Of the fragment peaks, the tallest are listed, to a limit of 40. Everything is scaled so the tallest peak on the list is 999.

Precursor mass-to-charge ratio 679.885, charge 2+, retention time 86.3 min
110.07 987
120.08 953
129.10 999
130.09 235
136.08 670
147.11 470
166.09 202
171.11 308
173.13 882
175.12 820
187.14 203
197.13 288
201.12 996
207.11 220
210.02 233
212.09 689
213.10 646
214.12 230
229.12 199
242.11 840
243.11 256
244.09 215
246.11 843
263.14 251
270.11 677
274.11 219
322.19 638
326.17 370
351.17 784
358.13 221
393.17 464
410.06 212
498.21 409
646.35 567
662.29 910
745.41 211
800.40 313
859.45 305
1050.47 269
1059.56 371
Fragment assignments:
m/z 147.11: y1+
m/z 646.35: y6+
m/z 745.41: y7+
m/z 859.45: y8+
m/z 1059.56: y10+
m/z 201.12: b2+
m/z 129.10: y1-H2O+
m/z 130.09: y1-NH3+
m/z 173.13: a2+
Interpretation: SLVSLNVSGNQLK
Estimated confidence: confident
Lower-ranked matches: -
Mods: none; Formula: C58H103N17O20; Bonds covered: 6 of 12; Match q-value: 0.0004; Order taken from the database: S1-L2, S4-L5, S8-L12

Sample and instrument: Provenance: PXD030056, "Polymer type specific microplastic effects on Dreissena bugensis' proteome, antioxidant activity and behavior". Sample source (organism): Dreissena rostriformis bugensis. Digestive gland lysed in urea/thiourea/CHAPS buffer, sonicated, reduced, alkylated and trypsin-digested in solution; nano-LC on PepMap C18 (50 cm) with 170 min gradient; Q Exactive HF-X data-dependent acquisition, top 15. Experimental condition: material: digestive gland. Digestion: trypsin. These spectra were measured on Q Exactive HF-X.